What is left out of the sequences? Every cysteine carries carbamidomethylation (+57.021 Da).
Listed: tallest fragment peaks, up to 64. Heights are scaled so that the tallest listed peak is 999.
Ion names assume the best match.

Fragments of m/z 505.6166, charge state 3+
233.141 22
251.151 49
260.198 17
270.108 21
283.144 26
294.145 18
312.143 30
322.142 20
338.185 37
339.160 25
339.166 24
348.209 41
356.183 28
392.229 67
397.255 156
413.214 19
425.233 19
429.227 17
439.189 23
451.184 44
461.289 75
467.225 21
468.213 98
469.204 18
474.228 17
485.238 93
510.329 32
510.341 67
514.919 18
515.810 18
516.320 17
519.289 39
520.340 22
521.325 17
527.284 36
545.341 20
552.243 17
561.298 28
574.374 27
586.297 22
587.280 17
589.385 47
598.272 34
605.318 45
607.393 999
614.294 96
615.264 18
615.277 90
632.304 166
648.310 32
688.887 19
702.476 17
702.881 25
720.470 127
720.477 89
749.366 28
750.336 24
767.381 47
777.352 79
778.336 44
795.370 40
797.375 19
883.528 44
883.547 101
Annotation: 260.198 = y2, 397.255 = y3, 510.341 = y4, 607.393 = y5, 720.477 = y6, 883.547 = y7, 515.810 = y8^2, 485.238 = b4, 632.304 = b5, 795.370 = b6, 338.185 = b3-18, 339.166 = b3-17, 467.225 = b4-18, 468.213 = b4-17, 614.294 = b5-18, 615.277 = b5-17, 777.352 = b6-18, 778.336 = b6-17, 251.151 = internal LH, 461.289 = internal LPLH
Shortlist: {"QNLEFYLPLHLK": "confident"}
Modified residues: none | Elemental formula: C73H111N17O18 | Calculated monoisotopic mass: 1513.8293 Da | Backbone bonds with an ion: 7 of 11 | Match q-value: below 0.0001 | Neutral mass: 1513.828 Da | Stretches of unproven order: Q1-E4, L11-K12

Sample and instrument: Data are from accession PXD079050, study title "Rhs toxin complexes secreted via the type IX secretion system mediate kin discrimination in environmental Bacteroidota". The origin of the sample is Chryseobacterium nematophagum. Overnight culture supernatants were filtered and proteins precipitated with TCA, then digested with trypsin by FASP. Peptides were run by nanoLC on a C18 Aurora column coupled to a timsTOF HT in DDA-PASEF mode. Proteins were digested with trypsin. Mass spectrometer: timsTOF HT.